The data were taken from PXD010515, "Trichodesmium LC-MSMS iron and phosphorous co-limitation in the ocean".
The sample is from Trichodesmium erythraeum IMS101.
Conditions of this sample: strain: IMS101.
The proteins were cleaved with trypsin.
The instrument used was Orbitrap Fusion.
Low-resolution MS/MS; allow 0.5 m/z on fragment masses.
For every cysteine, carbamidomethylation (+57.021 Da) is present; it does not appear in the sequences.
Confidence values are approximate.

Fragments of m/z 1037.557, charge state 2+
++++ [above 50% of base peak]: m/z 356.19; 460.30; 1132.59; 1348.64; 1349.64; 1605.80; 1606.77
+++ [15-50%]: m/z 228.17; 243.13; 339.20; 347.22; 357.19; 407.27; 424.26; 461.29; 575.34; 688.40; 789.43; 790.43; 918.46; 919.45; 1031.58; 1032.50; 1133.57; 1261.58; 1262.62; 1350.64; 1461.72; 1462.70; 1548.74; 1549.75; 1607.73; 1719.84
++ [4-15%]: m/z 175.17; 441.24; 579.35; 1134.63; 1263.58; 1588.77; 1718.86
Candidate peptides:
1. LNQIGSLSETLETIDLATR: 0.99
Modifications: none
Species: Trichodesmium erythraeum
Order taken from the database: L1-N2, A17-T18
Assignments:
y(1): 175.17
y(3): 347.22
y(4): 460.30
y(5): 575.34
y(6): 688.40
y(7): 789.43
y(8): 918.46
y(9): 1031.58
y(10): 1132.59
y(11): 1261.58
y(12): 1348.64
y(13): 1461.72
y(14): 1548.74
y(15): 1605.80
y(16): 1718.86
b(2): 228.17
b(3): 356.19
y(15)-NH3: 1588.77
b(3)-NH3: 339.20
a(4): 441.24
b(3) isotope: 357.19
y(4) isotope: 461.29
y(7) isotope: 790.43
y(8) isotope: 919.45
y(9) isotope: 1032.50
y(10) isotope: 1133.57
y(11) isotope: 1262.62
y(12) isotope: 1349.64
y(14) isotope: 1549.75
y(15) isotope: 1606.77